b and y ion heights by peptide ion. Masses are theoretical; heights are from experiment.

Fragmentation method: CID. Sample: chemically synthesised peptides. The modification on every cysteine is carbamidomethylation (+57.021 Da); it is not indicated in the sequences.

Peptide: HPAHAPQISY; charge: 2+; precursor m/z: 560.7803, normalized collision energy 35
182.0812 123 y1
235.1190 137 b2
269.1132 287 y2
306.1561 27 b3
370.1854 657 b7^2
382.1973 68 y3
408.2060 14 y7^2
426.7274 999 b8^2
443.2150 96 b4
470.2434 917 b9^2
492.2509 315 y9^2
510.2558 55 y4
514.2521 315 b5
607.3086 287 y5
611.3049 96 b6
678.3457 123 y6
739.3634 192 b7
815.4046 27 y7
852.4475 329 b8
886.4418 96 y8
939.4796 68 b9
983.4945 137 y9

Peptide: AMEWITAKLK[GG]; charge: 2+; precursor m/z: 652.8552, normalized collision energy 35
203.0849 40 b2
261.1557 170 y1
332.1275 110 b3
374.2398 220 y2
394.2554 10 y6^2
487.2951 30 y7^2
502.3347 310 y3
518.2068 240 b4
551.8164 100 y8^2
573.3719 360 y4
617.3367 30 y9^2
631.2908 350 b5
674.4196 999 y5
732.3385 110 b6
787.5036 480 y6
803.3756 140 b7
931.4706 60 b8
973.5829 210 y7
1044.5547 240 b9
1102.6255 50 y8

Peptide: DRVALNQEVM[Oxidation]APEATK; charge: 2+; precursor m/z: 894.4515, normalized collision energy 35
319.1976 10 y3
545.2930 60 y5
555.3250 20 b5
616.3301 30 y6
669.3679 10 b6
763.3655 20 y7
797.4265 10 b7
836.9380 190 y15^2
862.4339 999 y8
926.4690 40 b8
1025.5375 50 b9
1172.5729 40 b10
1243.6100 90 b11
1469.7053 20 b13
1540.7424 20 b14

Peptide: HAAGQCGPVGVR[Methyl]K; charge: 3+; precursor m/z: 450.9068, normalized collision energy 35
147.1128 20 y1
159.1184 10 y2^2
169.0846 60 b4^2
209.1033 180 b2
233.1139 90 b5^2
237.1634 30 y4^2
280.1404 50 b3
286.6976 10 y5^2
313.1292 60 b6^2
317.2296 40 y2
335.2239 330 y6^2
337.1619 170 b4
341.6399 80 b7^2
363.7347 210 y7^2
390.1663 70 b8^2
416.2980 120 y3
439.7005 390 b9^2
465.2205 130 b5
468.2112 30 b10^2
473.3195 440 y4
507.7793 30 y9^2
517.7454 30 b11^2
536.2900 150 y10^2
572.3879 999 y5
602.8038 120 b12^2
607.3271 629 y12^2
625.2511 90 b6
669.4406 350 y6
682.2726 250 b7
726.4621 150 y7
878.3937 20 b9
886.4927 30 y8

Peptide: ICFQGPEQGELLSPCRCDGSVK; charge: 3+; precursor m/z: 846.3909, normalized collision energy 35
274.1220 60 b2
390.2347 10 y4
421.1904 30 b3
539.7421 20 y9^2
549.2490 40 b4
583.2581 30 y10^2
606.2704 20 b5
696.3421 20 y12^2
789.3741 50 y14^2
966.4511 250 y17^2
994.9619 799 y18^2
1058.9911 220 y19^2
1074.4690 20 b18^2
1132.5254 999 y20^2
1212.5406 20 y21^2

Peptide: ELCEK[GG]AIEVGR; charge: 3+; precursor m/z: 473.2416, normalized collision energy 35
175.1190 10 y1
230.6293 70 y4^2
232.1404 180 y2
243.1339 60 b2
287.1714 250 y5^2
322.6899 50 y6^2
331.2088 370 y3
387.6762 20 b5^2
403.1646 20 b3
423.1947 80 b6^2
443.7589 200 y7^2
460.2514 999 y4
479.7368 20 b7^2
508.2802 50 y8^2
532.2072 40 b4
544.2581 40 b8^2
573.3355 340 y5
588.2955 170 y9^2
593.7922 20 b9^2
622.3030 10 b10^2
644.3726 80 y6
644.8375 40 y10^2
774.3451 10 b5
845.3822 30 b6

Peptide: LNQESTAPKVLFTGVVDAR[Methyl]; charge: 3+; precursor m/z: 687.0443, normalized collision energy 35
228.1343 60 b2
260.1717 180 y2
287.1714 10 y5^2
356.1928 70 b3
366.2060 80 y7^2
375.1987 180 y3
439.7402 80 y8^2
474.2671 659 y4
485.2354 150 b4
496.2822 20 y9^2
534.7878 50 b10^2
545.8164 60 y10^2
572.2675 110 b5
573.3355 430 y5
591.3299 190 b11^2
609.8639 70 y11^2
630.3569 999 y6
658.3903 519 y12^2
664.8641 549 b12^2
673.3151 170 b6
693.9088 50 y13^2
715.3879 300 b13^2
731.4046 480 y7
744.3522 709 b7
787.9487 739 y15^2
793.4329 490 b15^2
841.4050 50 b8
842.9670 210 b16^2
852.4700 519 y16^2
878.4730 759 y8
900.4805 310 b17^2
916.4993 659 y17^2
935.9991 130 b18^2
969.5000 20 b9
973.5207 150 y18^2
991.5571 90 y9
1068.5684 70 b10
1090.6255 20 y10
1181.6525 100 b11
1328.7208 80 b12
1486.7900 20 b14

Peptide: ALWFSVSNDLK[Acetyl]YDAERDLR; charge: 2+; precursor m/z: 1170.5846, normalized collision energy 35
371.2078 20 b3
403.2299 150 y3
518.2762 30 b4
559.3311 150 y4
604.3069 30 y9^2
605.3082 60 b5
652.3377 20 b11^2
660.8489 210 y10^2
688.3737 20 y5
704.3766 70 b6
718.3624 60 y11^2
759.4108 999 y6
775.3839 140 y12^2
791.4086 40 b7
818.8999 50 y13^2
826.9014 20 b14^2
868.4341 50 y14^2
874.4377 100 y7
891.4227 20 b15^2
905.4516 60 b8
911.9501 100 y15^2
969.4733 40 b16^2
985.4843 120 y16^2
1020.4785 350 b9
1026.9867 50 b17^2
1037.5011 60 y8
1078.5240 170 y17^2
1083.5287 50 b18^2
1133.5626 290 b10
1135.0660 100 y18^2
1207.6066 30 y9
1303.6681 240 b11
1320.6907 919 y10
1435.7175 40 y11
1466.7314 30 b12
1549.7605 40 y12
1581.7584 210 b13
1636.7925 60 y13
1735.8610 20 y14
1781.8381 30 b15
1937.9392 70 b16
1969.9614 20 y16

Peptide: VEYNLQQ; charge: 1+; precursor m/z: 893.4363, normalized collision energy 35
275.1350 110 y2
388.2191 60 y3
392.1816 20 b3
502.2620 190 y4
506.2245 90 b4
619.3086 809 b5
665.3253 280 y5
747.3672 999 b6

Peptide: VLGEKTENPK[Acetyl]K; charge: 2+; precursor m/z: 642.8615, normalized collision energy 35
213.1598 100 b2
270.1812 60 b3
314.6869 30 b6^2
317.2183 70 y2
399.2238 120 b4
414.2711 480 y3
436.2296 20 b8^2
443.7533 140 y7^2
484.7560 10 b9^2
508.2746 40 y8^2
527.3188 220 b5
528.3140 360 y4
536.7853 999 y9^2
569.8088 120 b10^2
593.3273 529 y10^2
628.3665 90 b6
657.3566 130 y5
757.4091 230 b7
758.4043 699 y6
871.4520 360 b8
886.4993 320 y7
968.5048 50 b9
1015.5419 60 y8
1072.5634 420 y9
1138.6102 240 b10
1185.6473 20 y10

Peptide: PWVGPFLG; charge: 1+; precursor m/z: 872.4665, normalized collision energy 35
284.1393 70 b2
336.1918 10 y3
383.2078 100 b3
433.2445 160 y4
440.2292 90 b4
490.2660 300 y5
537.2820 10 b5
589.3344 380 y6
684.3504 210 b6
775.4138 50 y7
797.4344 999 b7

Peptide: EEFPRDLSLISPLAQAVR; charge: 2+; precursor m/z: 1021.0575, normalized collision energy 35
473.2831 20 y4
503.2137 10 b4
534.3322 10 y10^2
544.3202 20 y5
577.8482 10 y11^2
600.8166 20 b10^2
634.3903 20 y12^2
657.4042 20 y6
659.3148 40 b5
691.9037 20 y13^2
749.4010 20 b13^2
754.4570 90 y7
769.9543 40 y14^2
774.3417 170 b6
784.9196 40 b14^2
818.4807 210 y15^2
841.4890 190 y8
848.9489 30 b15^2
884.4674 60 b16^2
887.4258 40 b7
892.0149 999 y16^2
934.0016 30 b17^2
954.5731 130 y9
956.5362 529 y17^2
974.4578 60 b8
1067.6571 80 y10
1087.5419 60 b9
1154.6892 120 y11
1200.6259 100 b10
1267.7732 270 y12
1287.6580 90 b11
1382.8002 140 y13
1384.7107 10 b12
1497.7948 30 b13
1568.8319 50 b14
1696.8905 50 b15
1767.9276 20 b16
1866.9960 120 b17